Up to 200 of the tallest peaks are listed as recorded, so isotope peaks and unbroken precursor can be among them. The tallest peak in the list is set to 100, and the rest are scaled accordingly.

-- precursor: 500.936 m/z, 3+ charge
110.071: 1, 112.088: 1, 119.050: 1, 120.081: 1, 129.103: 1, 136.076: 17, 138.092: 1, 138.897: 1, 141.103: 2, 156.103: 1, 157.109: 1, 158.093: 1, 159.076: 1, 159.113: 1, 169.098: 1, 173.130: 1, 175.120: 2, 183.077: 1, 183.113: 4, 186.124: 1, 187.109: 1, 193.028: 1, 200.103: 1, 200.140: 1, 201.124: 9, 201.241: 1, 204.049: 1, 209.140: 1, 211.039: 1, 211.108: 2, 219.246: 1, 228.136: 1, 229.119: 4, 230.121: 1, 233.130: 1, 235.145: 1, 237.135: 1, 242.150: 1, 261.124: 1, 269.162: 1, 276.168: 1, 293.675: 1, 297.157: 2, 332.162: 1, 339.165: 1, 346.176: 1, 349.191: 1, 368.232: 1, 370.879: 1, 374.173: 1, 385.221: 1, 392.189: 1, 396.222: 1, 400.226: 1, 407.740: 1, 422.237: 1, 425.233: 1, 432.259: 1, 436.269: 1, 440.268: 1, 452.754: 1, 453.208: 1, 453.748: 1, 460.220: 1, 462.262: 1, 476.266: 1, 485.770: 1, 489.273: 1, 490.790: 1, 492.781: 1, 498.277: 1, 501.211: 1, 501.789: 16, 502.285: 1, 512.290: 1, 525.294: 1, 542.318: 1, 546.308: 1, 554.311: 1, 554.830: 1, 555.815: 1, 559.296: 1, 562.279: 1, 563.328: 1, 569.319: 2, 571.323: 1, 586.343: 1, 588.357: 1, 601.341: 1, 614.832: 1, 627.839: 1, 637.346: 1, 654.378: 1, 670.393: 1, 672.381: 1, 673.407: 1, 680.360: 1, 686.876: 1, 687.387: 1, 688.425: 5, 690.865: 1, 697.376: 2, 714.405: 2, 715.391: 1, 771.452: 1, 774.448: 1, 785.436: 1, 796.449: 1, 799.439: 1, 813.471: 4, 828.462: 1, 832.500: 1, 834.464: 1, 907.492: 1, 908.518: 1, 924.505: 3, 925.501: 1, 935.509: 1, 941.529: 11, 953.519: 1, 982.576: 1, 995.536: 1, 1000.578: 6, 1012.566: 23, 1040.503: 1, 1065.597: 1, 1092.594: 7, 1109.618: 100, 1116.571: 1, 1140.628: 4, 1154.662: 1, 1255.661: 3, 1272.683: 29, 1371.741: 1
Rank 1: EVYPAQVQGPRTR
Probability: 0.99
Other possibilities: none found
Mods: none
Calculated mass: 1499.7845 Da
Intensity explained: 80%
Taxon: Homo sapiens
Residues the ladder does not order: G9-R11
Fragment annotation:
| m/z | ion |
|---|---|
| 175.120 | y1+ |
| 276.168 | y2+ |
| 586.343 | y5+ |
| 293.675 | y5++ |
| 714.405 | y6+ |
| 813.471 | y7+ |
| 941.529 | y8+ |
| 1012.566 | y9+ |
| 1109.618 | y10+ |
| 1272.683 | y11+ |
| 1371.741 | y12+ |
| 229.119 | b2+ |
| 157.109 | y1-H2O+ |
| 158.093 | y1-NH3+ |
| 512.290 | y4-NH3+ |
| 569.319 | y5-NH3+ |
| 697.376 | y6-NH3+ |
| 349.191 | y6-NH3++ |
| 796.449 | y7-NH3+ |
| 924.505 | y8-NH3+ |
| 462.262 | y8-H2O++ |
| 995.536 | y9-NH3+ |
| 498.277 | y9-NH3++ |
| 1092.594 | y10-NH3+ |
| 546.308 | y10-H2O++ |
| 1255.661 | y11-NH3+ |
| 627.839 | y11-H2O++ |
| 211.108 | b2-H2O+ |
| 374.173 | b3-H2O+ |
| 201.124 | a2+ |
| 141.103 | int PA-CO |
| 169.098 | int PA |
| 200.103 | int AQ |
| 200.140 | int QV-CO |
| 228.136 | int QV |
| 233.130 | int YP-CO |
| 261.124 | int YP |
| 297.157 | int PAQ |
| 332.162 | int YPA |
| 396.222 | int PAQV |
| 460.220 | int YPAQ |
| 112.088 | imm R-NH3 |
| 136.076 | imm Y |
| 230.121 | b2+ isotope |
| 925.501 | y8-NH3+ isotope |

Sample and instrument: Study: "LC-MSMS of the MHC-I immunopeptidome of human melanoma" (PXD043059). The sample was obtained from Homo sapiens. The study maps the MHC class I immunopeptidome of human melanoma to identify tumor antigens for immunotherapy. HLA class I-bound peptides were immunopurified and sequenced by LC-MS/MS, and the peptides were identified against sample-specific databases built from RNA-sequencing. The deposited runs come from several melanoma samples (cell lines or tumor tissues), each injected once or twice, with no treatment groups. Recorded for this sample: extract: MHC class I immunoprecipitated peptides. The experiment did not involve protease digestion of the sample. The data come from orbitrap.